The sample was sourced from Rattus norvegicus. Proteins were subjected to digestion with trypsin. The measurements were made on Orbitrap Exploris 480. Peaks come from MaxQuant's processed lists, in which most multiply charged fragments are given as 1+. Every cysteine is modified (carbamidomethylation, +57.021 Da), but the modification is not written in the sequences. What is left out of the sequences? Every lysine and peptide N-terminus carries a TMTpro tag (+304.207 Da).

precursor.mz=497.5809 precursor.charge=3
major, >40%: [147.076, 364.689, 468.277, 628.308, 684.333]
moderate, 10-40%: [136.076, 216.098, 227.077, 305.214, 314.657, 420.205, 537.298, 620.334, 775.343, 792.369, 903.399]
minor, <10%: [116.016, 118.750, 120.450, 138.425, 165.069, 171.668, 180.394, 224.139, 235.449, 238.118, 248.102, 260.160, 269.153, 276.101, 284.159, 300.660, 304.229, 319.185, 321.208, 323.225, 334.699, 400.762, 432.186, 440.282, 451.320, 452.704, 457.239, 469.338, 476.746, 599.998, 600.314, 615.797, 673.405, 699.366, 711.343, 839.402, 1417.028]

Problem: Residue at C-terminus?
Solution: Q (glutamine).

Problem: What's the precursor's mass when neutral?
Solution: 1489.721 Da. Working: subtract the proton mass 1.00728 from the m/z, then multiply by 3.

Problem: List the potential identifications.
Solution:
1. YCM[+15.9949]QLSQIQ | 0.99

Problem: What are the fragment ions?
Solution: 136.076 (imm. Y); 147.076 (y_1); 216.098 (int. SQ); 260.160 (y_2); 276.101 (int. M[+15.9949]Q); 305.214 (intact tag); 440.282 (a_1); 457.239 (y_4-H2O); 468.277 (b_1); 600.314 (a_2); 628.308 (b_2); 699.366 (y_6-NH3); 711.343 (b_3-CH4SO); 775.343 (b_3); 839.402 (b_4-CH4SO); 903.399 (b_4)

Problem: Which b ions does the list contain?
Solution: b1, b2, b3 and b4.